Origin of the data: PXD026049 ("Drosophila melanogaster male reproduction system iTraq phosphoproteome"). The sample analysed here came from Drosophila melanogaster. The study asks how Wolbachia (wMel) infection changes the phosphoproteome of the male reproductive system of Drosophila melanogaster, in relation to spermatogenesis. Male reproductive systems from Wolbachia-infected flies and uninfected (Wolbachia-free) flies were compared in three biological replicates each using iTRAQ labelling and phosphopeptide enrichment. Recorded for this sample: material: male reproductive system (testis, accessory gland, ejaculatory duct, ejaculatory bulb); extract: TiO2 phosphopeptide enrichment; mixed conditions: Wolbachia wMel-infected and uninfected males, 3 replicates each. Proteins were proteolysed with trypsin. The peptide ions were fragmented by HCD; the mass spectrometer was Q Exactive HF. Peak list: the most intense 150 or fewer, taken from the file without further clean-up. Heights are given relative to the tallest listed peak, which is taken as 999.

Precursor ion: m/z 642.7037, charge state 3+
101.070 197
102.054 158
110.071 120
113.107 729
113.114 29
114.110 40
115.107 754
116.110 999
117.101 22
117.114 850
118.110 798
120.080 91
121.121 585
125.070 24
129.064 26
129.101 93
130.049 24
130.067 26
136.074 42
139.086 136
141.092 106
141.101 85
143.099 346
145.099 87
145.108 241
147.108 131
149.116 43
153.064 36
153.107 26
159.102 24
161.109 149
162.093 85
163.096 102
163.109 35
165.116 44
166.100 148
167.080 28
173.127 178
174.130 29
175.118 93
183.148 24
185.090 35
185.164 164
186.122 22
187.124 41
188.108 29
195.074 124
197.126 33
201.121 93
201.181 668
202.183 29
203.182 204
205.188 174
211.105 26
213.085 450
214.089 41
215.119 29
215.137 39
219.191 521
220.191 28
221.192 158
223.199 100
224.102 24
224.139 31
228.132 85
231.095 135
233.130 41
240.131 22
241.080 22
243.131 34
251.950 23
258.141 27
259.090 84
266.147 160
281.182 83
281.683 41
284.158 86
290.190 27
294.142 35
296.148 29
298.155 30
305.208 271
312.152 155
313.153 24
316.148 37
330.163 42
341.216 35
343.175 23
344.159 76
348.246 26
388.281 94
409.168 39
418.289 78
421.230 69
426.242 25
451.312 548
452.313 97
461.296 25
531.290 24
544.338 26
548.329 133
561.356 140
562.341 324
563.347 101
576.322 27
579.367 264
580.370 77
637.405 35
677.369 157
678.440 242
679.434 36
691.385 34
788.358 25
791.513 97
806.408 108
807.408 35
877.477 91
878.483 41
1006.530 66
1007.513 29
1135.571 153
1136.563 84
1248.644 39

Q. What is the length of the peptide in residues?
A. 11 residues long.

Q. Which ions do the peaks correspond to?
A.
mz,ion
451.312,y1+ +K[+304.2054]
579.367,y2+ +Q
290.190,y2++
678.440,y3+ +V
791.513,y4+ +L
130.049,b1+ +[+42.0106]-S
231.095,b2+ +T
330.163,b3+ +V
877.477,b5+ +DK[+304.2054]
1006.530,b6+ +E
1135.571,b7+ +E
1248.644,b8+ +L
562.341,y2-NH3+
213.085,b2-H2O+
312.152,b3-H2O+
102.054,a1+
316.148,internal-TVD
341.216,internal-LVQ
677.369,internal-DK[+304.2054]E
691.385,internal-K[+304.2054]EE
806.408,internal-DK[+304.2054]EE
101.070,Q immonium
305.208,cleaved tag
113.107,reporter ion
113.114,reporter ion
114.110,reporter ion
115.107,reporter ion
116.110,reporter ion
117.114,reporter ion
118.110,reporter ion
121.121,reporter ion
214.089,b2-H2O+ 13C
313.153,b3-H2O+ 13C
452.313,y1+ 13C
563.347,y2-NH3+ 13C
580.370,y2+ 13C
807.408,internal-DK[+304.2054]EE 13C
878.483,b5+ 13C

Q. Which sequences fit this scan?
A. [+42.0106]-STVDK[+304.2054]EELVQK[+304.2054]
ID confidence: very high

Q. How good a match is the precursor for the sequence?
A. Since the calculated m/z is 642.7050, the error works out to -2.0 ppm.

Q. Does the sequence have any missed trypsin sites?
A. Cleavage was missed after K5, for a total of 1.